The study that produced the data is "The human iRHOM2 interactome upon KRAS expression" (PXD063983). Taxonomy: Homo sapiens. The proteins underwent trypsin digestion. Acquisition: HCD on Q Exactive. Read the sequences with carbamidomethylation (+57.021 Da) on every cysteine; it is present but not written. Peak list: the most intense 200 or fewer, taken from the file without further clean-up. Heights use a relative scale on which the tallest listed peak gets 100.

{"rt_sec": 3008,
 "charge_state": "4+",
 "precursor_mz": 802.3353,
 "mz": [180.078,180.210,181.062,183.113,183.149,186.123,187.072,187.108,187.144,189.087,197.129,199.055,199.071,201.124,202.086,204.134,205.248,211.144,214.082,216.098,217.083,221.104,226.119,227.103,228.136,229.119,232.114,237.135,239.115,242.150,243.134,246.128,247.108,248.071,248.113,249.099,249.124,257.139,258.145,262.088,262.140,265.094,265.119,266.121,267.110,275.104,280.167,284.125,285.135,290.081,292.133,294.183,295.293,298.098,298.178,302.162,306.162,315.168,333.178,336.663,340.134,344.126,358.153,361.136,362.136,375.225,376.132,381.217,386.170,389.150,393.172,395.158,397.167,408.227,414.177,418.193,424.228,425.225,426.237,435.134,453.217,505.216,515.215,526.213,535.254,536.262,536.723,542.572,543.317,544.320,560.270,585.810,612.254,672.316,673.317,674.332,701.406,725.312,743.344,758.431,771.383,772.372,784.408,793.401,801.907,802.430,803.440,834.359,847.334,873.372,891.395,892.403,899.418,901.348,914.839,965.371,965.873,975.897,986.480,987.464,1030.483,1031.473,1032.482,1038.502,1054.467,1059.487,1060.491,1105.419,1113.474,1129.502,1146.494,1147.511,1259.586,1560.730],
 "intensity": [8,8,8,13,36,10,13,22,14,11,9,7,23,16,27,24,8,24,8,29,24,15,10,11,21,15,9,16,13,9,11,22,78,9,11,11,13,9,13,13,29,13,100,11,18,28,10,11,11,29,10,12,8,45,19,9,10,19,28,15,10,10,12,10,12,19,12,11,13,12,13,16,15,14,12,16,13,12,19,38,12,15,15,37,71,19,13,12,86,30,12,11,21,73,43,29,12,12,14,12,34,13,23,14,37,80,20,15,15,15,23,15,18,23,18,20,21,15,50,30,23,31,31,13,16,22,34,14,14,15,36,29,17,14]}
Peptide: EYCEFM[Oxidation]HGYFHEEATLCSQVHCLDK, 90%
Mods: oxidation on M6 | Formula: C138H196N36O45S4 | Monoisotopic mass: 3205.3038 Da | Share of listed intensity explained: 29% | Bond coverage: 10 of 24 | Protein: Inactive rhomboid protein 2 (RHBDF2, Q6PJF5) | Residues: 614-638 | Taxon: Homo sapiens
Interpreted peaks: [(262.140, "y2"), (265.119, "a2"), (266.121, "a2 13C"), (275.104, "b2-H2O"), (315.168, "int(SQV)"), (336.663, "y5++"), (358.153, "int(HGY)"), (375.225, "y3"), (376.132, "int(CSQ)"), (389.150, "int(CLD)"), (397.167, "int(VHC)"), (414.177, "int(FHE)"), (435.134, "b3-H2O"), (526.213, "int(HCLD)"), (535.254, "y4"), (536.262, "y4 13C"), (672.316, "y5"), (673.317, "y5 13C"), (771.383, "y6"), (914.839, "b14-H2O++"), (965.371, "b15-H2O++"), (965.873, "b15-H2O++ 13C"), (986.480, "y8"), (987.464, "y16++"), (1146.494, "y9"), (1259.586, "y10"), (1560.730, "y13")]